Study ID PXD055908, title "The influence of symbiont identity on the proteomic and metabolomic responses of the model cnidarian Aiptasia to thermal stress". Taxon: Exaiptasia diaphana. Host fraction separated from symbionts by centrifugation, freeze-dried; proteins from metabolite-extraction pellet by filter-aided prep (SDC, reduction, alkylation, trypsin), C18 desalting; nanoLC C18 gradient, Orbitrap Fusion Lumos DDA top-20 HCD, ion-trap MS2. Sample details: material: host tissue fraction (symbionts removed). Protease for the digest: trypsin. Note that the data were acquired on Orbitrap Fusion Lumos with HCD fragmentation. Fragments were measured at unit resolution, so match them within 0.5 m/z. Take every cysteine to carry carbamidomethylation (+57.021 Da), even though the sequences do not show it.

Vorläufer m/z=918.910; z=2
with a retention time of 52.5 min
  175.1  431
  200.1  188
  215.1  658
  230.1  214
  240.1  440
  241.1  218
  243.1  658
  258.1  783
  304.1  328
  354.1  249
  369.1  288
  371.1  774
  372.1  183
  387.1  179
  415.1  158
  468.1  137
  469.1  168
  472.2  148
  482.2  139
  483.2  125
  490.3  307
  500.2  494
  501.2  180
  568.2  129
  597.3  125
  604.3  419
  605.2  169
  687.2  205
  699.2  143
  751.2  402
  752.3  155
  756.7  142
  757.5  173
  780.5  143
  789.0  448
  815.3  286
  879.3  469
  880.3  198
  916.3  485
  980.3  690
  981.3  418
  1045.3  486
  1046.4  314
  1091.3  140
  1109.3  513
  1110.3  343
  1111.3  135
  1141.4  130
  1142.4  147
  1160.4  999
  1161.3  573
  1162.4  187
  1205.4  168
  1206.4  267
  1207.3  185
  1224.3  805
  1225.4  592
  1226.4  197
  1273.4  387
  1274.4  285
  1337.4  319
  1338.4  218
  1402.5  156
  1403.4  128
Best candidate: LEQELDETQM(ox)NWER
Reliability: secure, 99%
PTMs: oxidation on M10
Molecular formula: C76H117N21O30S
Theoretical neutral mass: 1835.7996 Da
Matched intensity: 53%
Bonds covered: 12 of 13
Stretches of unproven order: L1-E2
Matched peaks: 175.1 -> y1+; 215.1 -> a2+; 243.1 -> b2+; 304.1 -> y2+; 354.1 -> b3-NH3+; 371.1 -> b3+; 372.1 -> b3+ isotope; 472.2 -> a4+ or y3-H2O+; 482.2 -> b4-H2O+; 490.3 -> y3+; 500.2 -> b4+; 501.2 -> b4+ isotope; 604.3 -> y4+; 605.2 -> y4+ isotope; 751.2 -> y5+; 752.3 -> y5+ isotope; 879.3 -> y6+; 880.3 -> y6+ isotope; 980.3 -> y7+; 981.3 -> y7+ isotope; 1091.3 -> y8-H2O+; 1109.3 -> y8+; 1110.3 -> y8+ isotope; 1206.4 -> y9-H2O+; 1207.3 -> y9-H2O+ isotope; 1224.3 -> y9+; 1225.4 -> y9+ isotope; 1337.4 -> y10+; 1338.4 -> y10+ isotope